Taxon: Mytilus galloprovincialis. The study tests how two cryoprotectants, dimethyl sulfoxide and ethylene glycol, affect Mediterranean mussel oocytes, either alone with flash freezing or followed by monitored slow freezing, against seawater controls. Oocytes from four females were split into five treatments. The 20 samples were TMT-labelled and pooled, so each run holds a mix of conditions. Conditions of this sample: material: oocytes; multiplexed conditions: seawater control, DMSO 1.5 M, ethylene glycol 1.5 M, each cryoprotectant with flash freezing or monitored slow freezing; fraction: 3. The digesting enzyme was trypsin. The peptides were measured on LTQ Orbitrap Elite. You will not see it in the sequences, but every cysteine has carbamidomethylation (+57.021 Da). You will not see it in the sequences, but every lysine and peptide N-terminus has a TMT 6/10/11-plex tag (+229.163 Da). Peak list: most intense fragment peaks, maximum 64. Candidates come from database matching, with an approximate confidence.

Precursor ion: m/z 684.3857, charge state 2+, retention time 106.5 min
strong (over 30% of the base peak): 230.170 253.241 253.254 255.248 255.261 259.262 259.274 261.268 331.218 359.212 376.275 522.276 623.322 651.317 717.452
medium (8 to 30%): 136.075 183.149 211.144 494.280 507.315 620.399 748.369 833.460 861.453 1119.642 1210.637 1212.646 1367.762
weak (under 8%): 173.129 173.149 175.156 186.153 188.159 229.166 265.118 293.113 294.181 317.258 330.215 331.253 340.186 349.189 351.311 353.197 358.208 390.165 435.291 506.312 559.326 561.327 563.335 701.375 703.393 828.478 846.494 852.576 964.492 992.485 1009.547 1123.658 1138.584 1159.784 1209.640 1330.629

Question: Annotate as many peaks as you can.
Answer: 376.275 -> y1 | 507.315 -> y2 | 620.399 -> y3 | 717.452 -> y4 | 846.494 -> y5 | 1009.547 -> y6 | 359.212 -> b1 | 522.276 -> b2 | 651.317 -> b3 | 748.369 -> b4 | 861.453 -> b5 | 992.485 -> b6 | 828.478 -> y5-H2O | 331.218 -> a1 | 494.280 -> a2 | 623.322 -> a3 | 833.460 -> a5 | 964.492 -> a6 | 1367.762 -> parent | 340.186 -> internal EPL | 390.165 -> internal YEP | 136.075 -> imm. Y | 230.170 -> cleaved tag

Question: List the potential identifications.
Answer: EYEPLMK
ID confidence: 99%

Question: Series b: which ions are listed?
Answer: b1, b2, b3, b4, b5 and b6.

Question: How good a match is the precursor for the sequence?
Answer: Calculated m/z 684.3859 implies an error of -0.3 ppm.